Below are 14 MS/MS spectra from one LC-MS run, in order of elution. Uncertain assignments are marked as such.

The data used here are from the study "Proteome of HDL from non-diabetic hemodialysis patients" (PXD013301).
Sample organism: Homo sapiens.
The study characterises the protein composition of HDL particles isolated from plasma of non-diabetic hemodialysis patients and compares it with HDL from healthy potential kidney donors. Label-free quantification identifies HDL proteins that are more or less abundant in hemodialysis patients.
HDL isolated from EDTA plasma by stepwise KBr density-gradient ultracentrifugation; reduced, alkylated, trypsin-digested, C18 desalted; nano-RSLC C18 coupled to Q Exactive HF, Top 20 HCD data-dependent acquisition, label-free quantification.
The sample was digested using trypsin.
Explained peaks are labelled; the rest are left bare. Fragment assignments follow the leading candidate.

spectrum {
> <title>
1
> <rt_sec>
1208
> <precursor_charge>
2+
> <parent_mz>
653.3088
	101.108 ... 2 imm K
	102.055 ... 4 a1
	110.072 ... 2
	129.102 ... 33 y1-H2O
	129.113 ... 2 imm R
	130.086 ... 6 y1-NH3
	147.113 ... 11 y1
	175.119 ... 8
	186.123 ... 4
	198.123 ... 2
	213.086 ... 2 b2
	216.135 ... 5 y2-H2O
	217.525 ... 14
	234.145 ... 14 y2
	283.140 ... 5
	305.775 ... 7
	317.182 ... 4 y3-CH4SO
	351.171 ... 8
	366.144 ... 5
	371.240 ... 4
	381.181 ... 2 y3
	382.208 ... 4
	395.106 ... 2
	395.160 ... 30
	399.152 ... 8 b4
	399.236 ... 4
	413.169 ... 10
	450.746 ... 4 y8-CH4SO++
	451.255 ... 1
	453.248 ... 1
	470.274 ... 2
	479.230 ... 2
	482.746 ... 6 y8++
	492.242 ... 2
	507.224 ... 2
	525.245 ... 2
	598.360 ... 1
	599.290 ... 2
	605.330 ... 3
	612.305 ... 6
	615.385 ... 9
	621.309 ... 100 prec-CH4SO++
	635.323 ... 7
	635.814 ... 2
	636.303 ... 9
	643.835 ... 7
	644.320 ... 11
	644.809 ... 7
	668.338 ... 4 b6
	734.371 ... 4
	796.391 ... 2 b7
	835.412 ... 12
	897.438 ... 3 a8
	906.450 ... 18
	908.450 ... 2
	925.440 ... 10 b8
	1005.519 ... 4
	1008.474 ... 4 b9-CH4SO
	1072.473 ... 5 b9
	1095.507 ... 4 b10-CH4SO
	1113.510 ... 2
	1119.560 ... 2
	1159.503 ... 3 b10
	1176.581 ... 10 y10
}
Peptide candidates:
* ET[-18.0106]EGLRQEM[+15.9949]SK (about even, 45%)
* ETE[-18.0106]GLRQEM[+15.9949]SK (less likely, 35%)
* E[-18.0106]TEGLRQEM[+15.9949]SK (less likely, 10%)
Too few site-determining ions to place the modification firmly.

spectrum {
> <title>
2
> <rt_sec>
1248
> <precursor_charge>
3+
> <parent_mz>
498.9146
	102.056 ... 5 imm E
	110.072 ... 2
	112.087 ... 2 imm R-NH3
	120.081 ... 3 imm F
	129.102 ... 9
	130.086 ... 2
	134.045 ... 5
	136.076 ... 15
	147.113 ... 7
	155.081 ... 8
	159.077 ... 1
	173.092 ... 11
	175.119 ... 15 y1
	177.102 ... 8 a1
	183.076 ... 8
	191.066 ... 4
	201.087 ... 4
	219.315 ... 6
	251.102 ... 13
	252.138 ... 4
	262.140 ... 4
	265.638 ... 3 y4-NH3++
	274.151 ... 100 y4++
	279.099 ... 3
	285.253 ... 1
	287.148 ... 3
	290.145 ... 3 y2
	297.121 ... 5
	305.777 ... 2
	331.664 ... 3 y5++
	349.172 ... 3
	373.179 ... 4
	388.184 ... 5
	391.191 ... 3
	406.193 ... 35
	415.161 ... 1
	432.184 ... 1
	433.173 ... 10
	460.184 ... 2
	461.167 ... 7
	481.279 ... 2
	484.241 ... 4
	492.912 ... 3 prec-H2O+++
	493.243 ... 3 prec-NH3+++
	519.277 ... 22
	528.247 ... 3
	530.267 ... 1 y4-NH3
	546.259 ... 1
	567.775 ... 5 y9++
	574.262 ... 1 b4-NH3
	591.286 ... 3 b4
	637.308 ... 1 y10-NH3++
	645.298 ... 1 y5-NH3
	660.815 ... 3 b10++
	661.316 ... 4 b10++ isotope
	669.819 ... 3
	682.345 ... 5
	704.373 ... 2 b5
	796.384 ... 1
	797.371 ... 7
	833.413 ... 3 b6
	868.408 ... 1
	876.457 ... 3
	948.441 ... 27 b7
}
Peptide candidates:
* [+57.0215]-FRETLEDTRDR (about even, 40%)
* FRE[+57.0215]TLEDTRDR (less likely, 25%)
Too few site-determining ions to place the modification firmly.

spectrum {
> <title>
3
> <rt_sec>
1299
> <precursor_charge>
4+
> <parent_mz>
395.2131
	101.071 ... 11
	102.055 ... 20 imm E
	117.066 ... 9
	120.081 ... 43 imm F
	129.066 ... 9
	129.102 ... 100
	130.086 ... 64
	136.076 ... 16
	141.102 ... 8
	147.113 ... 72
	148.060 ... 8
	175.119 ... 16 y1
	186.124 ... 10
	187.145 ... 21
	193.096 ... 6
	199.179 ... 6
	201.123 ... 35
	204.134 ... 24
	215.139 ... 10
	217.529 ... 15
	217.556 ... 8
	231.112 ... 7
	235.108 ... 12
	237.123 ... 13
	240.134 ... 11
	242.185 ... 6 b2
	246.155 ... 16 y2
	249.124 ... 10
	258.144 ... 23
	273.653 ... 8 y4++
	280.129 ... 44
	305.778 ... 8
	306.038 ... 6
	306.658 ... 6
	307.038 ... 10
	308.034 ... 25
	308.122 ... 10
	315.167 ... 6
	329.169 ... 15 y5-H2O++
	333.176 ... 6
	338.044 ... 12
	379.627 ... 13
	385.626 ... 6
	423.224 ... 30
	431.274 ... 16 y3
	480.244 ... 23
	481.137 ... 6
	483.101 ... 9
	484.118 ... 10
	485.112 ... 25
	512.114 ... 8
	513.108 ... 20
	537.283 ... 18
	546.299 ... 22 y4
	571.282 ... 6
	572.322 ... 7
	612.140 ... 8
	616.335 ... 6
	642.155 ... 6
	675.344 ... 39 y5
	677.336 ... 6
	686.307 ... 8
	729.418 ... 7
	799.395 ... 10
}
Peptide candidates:
* LKEFGNTLEDK[+57.0215]AR (more likely than not, 75%)

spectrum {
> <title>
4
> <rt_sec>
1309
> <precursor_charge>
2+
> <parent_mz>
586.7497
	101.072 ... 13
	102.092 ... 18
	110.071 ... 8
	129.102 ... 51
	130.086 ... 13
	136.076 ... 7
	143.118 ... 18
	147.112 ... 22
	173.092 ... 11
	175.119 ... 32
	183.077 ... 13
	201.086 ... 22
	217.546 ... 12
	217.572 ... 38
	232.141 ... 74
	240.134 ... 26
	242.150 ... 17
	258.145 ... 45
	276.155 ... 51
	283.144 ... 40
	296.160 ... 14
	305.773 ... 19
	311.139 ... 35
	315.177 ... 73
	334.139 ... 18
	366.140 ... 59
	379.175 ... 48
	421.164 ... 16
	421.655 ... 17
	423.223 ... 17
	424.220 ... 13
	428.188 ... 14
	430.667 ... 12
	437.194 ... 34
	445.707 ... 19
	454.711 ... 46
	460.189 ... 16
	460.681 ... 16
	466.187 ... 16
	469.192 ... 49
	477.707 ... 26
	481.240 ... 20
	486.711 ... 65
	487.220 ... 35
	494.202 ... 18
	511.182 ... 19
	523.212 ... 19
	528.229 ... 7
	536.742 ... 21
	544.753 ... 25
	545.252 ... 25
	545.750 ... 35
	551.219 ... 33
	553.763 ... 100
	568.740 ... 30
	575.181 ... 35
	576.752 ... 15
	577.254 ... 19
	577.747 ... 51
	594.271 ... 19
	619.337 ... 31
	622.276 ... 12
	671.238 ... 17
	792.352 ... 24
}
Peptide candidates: none found

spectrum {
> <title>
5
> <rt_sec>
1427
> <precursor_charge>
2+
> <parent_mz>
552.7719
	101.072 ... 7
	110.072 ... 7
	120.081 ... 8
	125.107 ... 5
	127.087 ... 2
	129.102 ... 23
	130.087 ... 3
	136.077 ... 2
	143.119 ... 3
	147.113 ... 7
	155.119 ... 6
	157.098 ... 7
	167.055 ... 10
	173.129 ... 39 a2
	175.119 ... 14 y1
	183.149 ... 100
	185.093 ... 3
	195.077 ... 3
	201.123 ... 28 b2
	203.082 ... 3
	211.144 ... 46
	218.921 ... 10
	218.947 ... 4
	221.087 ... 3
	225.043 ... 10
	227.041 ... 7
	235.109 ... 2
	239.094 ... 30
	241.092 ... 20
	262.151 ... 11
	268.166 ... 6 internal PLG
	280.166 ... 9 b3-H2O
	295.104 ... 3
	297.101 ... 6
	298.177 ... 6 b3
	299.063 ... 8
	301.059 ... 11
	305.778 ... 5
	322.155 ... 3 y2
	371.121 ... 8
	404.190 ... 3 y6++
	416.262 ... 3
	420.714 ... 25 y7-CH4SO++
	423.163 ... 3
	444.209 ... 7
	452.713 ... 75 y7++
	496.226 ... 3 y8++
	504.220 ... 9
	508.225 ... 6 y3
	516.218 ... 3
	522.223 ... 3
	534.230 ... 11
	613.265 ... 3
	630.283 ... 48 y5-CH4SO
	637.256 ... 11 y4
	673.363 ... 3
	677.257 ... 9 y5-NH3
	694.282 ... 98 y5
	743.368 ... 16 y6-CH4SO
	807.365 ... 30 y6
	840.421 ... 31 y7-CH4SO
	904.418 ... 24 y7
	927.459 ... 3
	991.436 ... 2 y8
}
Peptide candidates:
* LSPLGEE[+57.0215]M[+15.9949]R (more likely than not, 65%)
* LSPLGE[+57.0215]EM[+15.9949]R (less likely, 10%)
Too few site-determining ions to place the modification firmly.

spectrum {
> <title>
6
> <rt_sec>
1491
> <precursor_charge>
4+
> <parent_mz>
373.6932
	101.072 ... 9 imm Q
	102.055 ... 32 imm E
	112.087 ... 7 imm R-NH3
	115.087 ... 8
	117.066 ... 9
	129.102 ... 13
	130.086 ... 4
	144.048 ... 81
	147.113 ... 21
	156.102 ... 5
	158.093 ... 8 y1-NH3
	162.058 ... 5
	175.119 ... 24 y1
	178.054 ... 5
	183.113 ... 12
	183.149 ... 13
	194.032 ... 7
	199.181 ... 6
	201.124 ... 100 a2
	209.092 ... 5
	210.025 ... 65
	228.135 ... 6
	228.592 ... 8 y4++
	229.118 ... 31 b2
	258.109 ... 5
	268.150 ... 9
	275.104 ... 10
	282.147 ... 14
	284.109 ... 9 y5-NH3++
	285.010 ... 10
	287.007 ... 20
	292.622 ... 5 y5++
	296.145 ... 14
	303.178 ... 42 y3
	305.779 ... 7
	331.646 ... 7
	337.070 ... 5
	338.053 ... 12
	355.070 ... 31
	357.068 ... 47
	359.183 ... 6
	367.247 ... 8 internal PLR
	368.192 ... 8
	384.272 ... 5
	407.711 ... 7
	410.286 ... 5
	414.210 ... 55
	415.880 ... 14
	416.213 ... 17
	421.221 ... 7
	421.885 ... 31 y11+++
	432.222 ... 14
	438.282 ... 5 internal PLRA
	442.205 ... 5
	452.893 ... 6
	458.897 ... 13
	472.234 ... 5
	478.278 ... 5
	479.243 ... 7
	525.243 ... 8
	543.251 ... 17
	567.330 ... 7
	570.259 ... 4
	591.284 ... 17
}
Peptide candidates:
* VEPLRAELQEGAR, carrying an aluminium ion in place of three protons (+23.958 Da) at an undetermined site (about even, 40%)

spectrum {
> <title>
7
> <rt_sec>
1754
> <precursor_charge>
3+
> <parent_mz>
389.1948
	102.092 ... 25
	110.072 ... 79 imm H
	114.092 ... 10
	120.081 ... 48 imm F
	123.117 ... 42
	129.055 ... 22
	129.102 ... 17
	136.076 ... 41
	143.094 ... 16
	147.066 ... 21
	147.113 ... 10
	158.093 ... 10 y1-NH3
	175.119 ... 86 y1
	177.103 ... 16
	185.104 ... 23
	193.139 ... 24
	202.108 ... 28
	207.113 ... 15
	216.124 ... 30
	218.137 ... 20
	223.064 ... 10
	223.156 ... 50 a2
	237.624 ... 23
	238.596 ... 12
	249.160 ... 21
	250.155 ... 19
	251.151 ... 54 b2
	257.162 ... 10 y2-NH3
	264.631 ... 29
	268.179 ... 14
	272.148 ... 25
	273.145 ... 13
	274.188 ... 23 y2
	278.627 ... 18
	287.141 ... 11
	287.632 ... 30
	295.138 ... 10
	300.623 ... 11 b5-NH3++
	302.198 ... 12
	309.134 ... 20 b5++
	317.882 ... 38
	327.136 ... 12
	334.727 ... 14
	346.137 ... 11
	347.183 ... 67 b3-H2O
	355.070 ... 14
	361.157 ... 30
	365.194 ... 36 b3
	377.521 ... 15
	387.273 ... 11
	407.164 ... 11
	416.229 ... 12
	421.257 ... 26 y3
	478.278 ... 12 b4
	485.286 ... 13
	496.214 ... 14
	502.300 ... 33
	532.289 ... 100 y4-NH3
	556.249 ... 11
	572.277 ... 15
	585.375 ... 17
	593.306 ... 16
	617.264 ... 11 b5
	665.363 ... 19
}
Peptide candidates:
* HINIDQFVR with an aluminium ion in place of three protons (+23.958 Da) (unlocalised) (highly likely, 90%)

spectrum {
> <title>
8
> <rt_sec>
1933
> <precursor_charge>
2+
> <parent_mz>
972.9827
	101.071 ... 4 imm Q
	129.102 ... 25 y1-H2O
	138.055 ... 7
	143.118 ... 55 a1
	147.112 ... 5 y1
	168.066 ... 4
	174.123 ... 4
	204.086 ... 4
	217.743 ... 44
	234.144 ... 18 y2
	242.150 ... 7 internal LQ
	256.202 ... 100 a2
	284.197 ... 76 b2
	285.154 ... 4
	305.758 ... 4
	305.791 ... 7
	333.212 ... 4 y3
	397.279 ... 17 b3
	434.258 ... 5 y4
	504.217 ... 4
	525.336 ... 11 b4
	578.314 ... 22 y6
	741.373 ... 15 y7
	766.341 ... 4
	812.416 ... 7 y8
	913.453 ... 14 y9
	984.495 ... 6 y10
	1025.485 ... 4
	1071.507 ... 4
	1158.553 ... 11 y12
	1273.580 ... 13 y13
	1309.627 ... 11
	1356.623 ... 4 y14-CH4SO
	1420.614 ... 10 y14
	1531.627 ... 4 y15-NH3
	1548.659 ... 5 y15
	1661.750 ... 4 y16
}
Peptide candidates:
* [+57.0215]-LLLQM[+15.9949]DSSATAYGSTVSK (more likely than not, 65%)

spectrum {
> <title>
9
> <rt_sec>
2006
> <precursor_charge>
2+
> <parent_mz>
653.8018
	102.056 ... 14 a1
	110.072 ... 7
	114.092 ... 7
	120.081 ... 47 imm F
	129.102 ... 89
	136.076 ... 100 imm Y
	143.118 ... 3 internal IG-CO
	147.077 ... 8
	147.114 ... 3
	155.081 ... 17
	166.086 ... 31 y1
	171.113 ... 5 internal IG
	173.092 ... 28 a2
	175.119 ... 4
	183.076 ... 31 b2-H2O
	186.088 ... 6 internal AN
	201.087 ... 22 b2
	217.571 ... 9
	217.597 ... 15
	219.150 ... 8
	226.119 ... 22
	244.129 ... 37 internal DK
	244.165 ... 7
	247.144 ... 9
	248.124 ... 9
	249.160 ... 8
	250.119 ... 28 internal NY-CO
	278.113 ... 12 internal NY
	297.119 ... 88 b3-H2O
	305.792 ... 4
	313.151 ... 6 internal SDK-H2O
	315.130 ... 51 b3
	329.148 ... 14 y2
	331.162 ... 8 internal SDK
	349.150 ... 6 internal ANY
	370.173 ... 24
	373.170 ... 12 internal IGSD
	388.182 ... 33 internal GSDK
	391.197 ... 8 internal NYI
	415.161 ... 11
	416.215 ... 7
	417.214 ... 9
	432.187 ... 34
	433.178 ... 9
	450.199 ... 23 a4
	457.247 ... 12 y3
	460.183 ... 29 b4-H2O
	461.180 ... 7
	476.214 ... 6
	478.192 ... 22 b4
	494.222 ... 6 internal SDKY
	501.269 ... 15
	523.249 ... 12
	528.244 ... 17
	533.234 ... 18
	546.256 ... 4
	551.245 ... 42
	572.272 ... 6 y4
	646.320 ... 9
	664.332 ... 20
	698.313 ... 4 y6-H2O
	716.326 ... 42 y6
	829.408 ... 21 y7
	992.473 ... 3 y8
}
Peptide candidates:
* EANYIGSDKYF (almost certain, 99%)

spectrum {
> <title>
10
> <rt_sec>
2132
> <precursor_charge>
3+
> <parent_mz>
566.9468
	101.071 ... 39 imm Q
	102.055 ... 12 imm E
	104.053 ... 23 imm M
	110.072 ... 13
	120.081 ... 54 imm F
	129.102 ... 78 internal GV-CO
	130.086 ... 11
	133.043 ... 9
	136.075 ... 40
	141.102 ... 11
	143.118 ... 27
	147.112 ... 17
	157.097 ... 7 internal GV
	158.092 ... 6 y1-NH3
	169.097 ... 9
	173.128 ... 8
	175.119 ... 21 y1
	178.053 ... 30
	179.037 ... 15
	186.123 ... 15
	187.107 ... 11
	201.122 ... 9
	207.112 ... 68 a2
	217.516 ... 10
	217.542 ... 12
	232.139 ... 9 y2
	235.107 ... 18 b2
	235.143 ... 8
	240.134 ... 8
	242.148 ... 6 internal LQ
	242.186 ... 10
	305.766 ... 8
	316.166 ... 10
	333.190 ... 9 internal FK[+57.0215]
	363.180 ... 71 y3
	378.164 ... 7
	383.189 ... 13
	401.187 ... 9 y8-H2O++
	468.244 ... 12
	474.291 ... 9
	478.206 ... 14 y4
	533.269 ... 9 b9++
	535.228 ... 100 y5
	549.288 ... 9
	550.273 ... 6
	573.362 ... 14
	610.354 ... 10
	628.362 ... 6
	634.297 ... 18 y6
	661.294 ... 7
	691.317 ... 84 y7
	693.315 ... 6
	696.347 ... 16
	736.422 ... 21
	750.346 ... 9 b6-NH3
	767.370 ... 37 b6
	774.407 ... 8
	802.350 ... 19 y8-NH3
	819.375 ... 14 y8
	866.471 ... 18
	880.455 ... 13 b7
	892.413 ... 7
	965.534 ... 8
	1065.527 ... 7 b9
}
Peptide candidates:
* SFFK[+57.0215]EALQGVGDMGR (about even, 40%)
* SFFKE[+57.0215]ALQGVGDMGR (less likely, 20%)
* [+57.0215]-SFFKEALQGVGDMGR (less likely, 5%)
Too few site-determining ions to place the modification firmly.

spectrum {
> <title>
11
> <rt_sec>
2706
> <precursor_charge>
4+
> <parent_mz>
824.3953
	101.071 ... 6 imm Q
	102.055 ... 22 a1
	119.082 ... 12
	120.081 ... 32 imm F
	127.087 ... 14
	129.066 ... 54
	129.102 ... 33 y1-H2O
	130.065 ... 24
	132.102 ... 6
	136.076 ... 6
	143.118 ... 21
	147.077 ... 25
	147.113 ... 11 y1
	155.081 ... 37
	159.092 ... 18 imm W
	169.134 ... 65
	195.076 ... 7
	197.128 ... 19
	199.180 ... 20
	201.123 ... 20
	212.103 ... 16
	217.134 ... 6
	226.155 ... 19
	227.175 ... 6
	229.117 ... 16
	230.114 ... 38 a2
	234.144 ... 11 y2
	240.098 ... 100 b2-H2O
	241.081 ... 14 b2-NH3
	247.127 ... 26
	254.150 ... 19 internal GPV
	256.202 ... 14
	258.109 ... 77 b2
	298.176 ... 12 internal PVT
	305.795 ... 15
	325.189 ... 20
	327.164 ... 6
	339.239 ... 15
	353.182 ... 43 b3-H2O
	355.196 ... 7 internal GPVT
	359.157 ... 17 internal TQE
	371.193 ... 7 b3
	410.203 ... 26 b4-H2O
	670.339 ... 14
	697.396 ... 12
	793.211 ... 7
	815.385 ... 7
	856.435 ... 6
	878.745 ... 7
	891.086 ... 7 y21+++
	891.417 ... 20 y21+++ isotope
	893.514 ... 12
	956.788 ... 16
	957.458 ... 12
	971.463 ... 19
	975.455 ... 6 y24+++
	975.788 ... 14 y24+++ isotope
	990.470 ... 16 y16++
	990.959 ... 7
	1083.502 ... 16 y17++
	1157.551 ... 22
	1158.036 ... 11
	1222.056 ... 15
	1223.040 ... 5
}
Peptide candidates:
* EQLGPVTQEFWDNLEK[+57.0215]ETEGLRQEM[+15.9949]SK (less likely, 10%)
* EQLGPVTQEFWDNLEKETEGLRQE[+57.0215]M[+15.9949]SK (less likely, 5%)
* EQLGPVTQEFWDNLEKETE[+57.0215]GLRQEM[+15.9949]SK (less likely, 5%)
* EQLGPVTQEFWDNLEKE[+57.0215]TEGLRQEM[+15.9949]SK (less likely, 5%)
Too few site-determining ions to place the modification firmly.

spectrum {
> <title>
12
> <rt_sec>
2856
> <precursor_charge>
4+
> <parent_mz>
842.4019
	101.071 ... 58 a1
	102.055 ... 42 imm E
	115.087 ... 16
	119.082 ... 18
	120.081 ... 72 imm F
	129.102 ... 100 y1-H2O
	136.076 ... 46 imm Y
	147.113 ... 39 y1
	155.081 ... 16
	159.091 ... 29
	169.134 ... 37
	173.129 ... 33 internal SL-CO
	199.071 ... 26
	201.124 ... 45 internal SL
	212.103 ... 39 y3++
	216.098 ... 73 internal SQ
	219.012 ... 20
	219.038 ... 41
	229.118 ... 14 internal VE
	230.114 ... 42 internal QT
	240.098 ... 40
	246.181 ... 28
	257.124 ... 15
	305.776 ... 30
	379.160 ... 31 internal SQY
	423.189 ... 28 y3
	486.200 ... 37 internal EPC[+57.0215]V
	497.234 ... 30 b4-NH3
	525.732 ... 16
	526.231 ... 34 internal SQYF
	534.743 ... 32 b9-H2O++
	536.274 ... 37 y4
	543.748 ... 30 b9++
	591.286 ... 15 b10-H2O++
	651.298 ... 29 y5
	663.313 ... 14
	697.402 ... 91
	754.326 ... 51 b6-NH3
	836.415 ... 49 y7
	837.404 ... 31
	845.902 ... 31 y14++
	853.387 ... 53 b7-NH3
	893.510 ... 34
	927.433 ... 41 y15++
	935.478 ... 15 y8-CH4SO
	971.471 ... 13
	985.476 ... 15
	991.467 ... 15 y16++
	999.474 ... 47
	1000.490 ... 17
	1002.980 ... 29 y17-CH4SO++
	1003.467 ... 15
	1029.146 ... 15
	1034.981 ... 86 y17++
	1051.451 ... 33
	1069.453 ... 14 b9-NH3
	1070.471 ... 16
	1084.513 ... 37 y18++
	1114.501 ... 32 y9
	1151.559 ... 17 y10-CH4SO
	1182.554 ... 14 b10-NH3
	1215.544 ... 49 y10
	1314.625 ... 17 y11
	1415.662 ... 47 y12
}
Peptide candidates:
* QAK[+57.0215]EPC[+57.0215]VESLVSQYFQTVTDYGKDLM[+15.9949]EK (less likely, 10%)
* [+57.0215]-QAKEPC[+57.0215]VESLVSQYFQTVTDYGKDLM[+15.9949]EK (less likely, 10%)
* QAKE[+57.0215]PC[+57.0215]VESLVSQYFQTVTDYGKDLM[+15.9949]EK (less likely, 5%)
Too few site-determining ions to place the modification firmly.

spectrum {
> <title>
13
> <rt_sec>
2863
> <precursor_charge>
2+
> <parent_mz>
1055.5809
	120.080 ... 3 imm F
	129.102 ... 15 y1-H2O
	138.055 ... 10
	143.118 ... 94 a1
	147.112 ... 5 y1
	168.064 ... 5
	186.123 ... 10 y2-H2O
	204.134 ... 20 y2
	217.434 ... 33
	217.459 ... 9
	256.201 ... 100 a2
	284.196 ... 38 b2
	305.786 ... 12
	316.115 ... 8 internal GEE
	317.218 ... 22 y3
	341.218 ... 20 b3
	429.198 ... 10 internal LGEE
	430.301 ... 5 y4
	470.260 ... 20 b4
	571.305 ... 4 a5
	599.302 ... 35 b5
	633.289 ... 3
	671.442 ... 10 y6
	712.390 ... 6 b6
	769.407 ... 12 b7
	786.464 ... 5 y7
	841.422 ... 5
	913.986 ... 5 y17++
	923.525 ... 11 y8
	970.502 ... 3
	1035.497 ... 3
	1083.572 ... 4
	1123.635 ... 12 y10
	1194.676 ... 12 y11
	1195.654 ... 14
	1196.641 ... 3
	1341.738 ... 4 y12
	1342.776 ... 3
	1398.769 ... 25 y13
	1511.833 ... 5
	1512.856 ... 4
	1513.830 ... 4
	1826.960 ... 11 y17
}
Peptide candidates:
* [+57.0215]-ILGEELGFASLHDLQLLGK (more likely than not, 75%)

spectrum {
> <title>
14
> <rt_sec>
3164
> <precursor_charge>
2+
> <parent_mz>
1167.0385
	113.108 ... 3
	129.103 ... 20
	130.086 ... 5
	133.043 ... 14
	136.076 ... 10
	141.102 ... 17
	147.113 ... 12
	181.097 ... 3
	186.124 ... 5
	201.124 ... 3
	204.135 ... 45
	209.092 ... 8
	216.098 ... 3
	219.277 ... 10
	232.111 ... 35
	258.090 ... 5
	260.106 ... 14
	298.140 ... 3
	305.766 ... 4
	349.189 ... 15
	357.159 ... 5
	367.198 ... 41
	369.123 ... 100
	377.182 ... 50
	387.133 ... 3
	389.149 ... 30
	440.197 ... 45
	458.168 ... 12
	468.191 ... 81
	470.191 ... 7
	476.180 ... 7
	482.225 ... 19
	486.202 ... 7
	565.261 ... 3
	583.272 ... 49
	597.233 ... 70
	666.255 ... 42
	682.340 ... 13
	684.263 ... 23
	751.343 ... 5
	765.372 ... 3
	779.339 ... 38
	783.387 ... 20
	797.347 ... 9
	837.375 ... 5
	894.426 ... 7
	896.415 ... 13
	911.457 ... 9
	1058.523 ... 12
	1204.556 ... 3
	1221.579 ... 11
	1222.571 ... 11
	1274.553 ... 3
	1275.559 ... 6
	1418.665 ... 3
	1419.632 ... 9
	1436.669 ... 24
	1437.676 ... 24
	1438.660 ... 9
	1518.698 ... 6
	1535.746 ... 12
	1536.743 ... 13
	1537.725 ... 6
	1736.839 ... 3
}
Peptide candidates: none found